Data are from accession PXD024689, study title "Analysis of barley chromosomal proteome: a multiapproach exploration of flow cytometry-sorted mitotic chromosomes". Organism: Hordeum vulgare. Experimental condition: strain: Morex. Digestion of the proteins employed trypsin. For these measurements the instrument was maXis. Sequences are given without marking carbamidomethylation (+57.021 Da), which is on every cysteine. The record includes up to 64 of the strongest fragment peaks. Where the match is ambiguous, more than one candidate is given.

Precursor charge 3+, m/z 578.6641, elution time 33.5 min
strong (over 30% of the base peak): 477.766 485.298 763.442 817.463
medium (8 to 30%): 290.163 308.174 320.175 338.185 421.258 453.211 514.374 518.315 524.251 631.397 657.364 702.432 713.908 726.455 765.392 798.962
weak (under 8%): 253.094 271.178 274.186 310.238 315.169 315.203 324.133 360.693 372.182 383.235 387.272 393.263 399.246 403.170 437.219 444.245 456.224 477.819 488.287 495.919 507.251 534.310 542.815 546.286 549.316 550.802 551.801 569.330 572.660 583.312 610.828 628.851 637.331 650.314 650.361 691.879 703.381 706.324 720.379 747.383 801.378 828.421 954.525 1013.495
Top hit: HAVLGATDSRPDLILR (almost certain)
Elemental formula: C75H128N24O23
Intensity explained: 50%
Bond coverage: 11 of 15
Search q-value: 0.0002
Protein: Histone-binding protein RBBP4-like N-terminal domain-containing protein (LOC123444247, A0A8I7BA84)
Position in protein: 148-163
Protein's organism: Hordeum vulgare
Explained peaks: 271.178 is y2-NH3; 290.163 is b3-H2O; 308.174 is b3; 315.203 is y5²⁺; 393.263 is a4; 421.258 is b4; 456.224 is internal DSRP; 485.298 is y8²⁺; 514.374 is y4; 542.815 is y9²⁺; 549.316 is b6; 572.660 is p-H2O³⁺; 628.851 is y11²⁺; 650.361 is b7; 657.364 is y12²⁺; 713.908 is y13²⁺; 726.455 is y6; 747.383 is b8-H2O; 763.442 is y14²⁺; 765.392 is b8; 798.962 is y15²⁺
Another precursor seems to contribute: SLHDAIMIVR, 2+, precursor 577.83. Ions: 274.186 is y2; 338.185 is b3; 387.272 is y3; 453.211 is b4; 518.315 is y4; 524.251 is b5; 631.397 is y5; 637.331 is b6; 702.432 is y6; 817.463 is y7; 954.525 is y8